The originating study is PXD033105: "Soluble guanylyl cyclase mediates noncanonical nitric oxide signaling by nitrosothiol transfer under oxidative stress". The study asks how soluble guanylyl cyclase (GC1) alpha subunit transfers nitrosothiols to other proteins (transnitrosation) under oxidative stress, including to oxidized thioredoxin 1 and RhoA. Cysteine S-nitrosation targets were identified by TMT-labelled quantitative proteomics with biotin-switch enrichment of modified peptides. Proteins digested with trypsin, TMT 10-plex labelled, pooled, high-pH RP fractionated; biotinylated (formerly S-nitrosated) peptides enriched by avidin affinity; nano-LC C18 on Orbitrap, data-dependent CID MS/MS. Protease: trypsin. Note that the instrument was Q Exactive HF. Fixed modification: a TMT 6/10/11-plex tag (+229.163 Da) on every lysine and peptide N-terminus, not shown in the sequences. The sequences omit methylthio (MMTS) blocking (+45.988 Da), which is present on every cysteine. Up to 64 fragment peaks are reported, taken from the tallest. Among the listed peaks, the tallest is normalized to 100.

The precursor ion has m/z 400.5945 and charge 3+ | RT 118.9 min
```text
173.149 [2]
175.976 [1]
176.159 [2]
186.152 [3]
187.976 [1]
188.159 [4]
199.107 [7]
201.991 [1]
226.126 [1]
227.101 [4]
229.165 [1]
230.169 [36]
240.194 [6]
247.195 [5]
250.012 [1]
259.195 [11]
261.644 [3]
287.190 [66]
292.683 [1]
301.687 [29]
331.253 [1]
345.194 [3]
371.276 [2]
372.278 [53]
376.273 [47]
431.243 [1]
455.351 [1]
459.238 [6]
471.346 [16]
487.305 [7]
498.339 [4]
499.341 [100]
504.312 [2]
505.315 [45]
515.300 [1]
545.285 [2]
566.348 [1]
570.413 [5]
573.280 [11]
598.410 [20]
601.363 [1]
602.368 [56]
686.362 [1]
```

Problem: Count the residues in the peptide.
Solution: It contains 7 residues.

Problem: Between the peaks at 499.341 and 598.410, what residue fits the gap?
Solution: The spacing of 99.069 matches valine (V), whose residue mass is 99.068.

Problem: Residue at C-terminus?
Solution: Lysine, K.

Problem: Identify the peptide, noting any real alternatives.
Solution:
* GIVVPEK (confidence 0.95)

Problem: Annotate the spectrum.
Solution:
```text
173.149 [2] ?
175.976 [1] ?
176.159 [2] ?
186.152 [3] ?
187.976 [1] ?
188.159 [4] ?
199.107 [7] internal-PE-CO
201.991 [1] ?
226.126 [1] ?
227.101 [4] internal-PE
229.165 [1] ?
230.169 [36] cleaved tag
240.194 [6] ?
247.195 [5] ?
250.012 [1] ?
259.195 [11] a1
261.644 [3] ?
287.190 [66] b1
292.683 [1] y3-H2O(2+)
301.687 [29] y3(2+)
331.253 [1] ?
345.194 [3] ?
371.276 [2] ?
372.278 [53] a2
376.273 [47] y1
431.243 [1] ?
455.351 [1] ?
459.238 [6] ?
471.346 [16] a3
487.305 [7] y2-H2O
498.339 [4] ?
499.341 [100] b3
504.312 [2] ?
505.315 [45] y2
515.300 [1] ?
545.285 [2] ?
566.348 [1] ?
570.413 [5] a4
573.280 [11] ?
598.410 [20] b4
601.363 [1] ?
602.368 [56] y3
686.362 [1] ?
```

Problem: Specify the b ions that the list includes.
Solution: b1, b3 and b4.

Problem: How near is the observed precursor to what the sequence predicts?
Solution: From the calculated m/z, 400.5970, an error of -6.2 ppm follows.